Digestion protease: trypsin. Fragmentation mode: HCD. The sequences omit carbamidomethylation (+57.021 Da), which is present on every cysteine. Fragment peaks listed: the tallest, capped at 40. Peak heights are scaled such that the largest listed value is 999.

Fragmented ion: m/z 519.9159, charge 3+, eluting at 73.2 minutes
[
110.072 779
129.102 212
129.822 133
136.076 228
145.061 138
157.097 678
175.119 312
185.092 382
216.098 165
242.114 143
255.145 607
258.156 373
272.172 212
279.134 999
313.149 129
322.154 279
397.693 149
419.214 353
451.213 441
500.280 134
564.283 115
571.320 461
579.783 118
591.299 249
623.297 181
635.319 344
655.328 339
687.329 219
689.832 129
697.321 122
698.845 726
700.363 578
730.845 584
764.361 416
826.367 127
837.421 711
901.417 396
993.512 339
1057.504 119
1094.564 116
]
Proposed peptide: PSGASTGVHEALEM[Oxidation]R [99%]
Modified residues: oxidation on M14
Molecular formula: C63H104N20O24S
Precursor error: +0.4 ppm
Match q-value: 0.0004
Marked peaks: Imm-H = 110.072, int SG = 145.061, a(2) = 157.097, y(1) = 175.119, b(2) = 185.092, int SGA = 216.098, b(3) = 242.114, y(2)-CH4SO = 258.156, b(4) = 313.149, y(2) = 322.154, b(9)(2+) = 397.693, y(7)-CH4SO(2+) = 419.214, y(7)(2+) = 451.213, y(4)-CH4SO = 500.280, y(4) = 564.283, y(5)-CH4SO = 571.320, y(10)(2+) = 579.783, y(11)-CH4SO(2+) = 591.299, y(11)(2+) = 623.297, y(5) = 635.319, y(13)-CH4SO(2+) = 655.328, y(13)(2+) = 687.329, y(14)-CH4SO(2+) = 698.845, y(6)-CH4SO = 700.363, y(14)(2+) = 730.845, y(6) = 764.361, y(7)-CH4SO = 837.421, y(7) = 901.417, y(9)-CH4SO = 993.512, y(9) = 1057.504, y(10)-CH4SO = 1094.564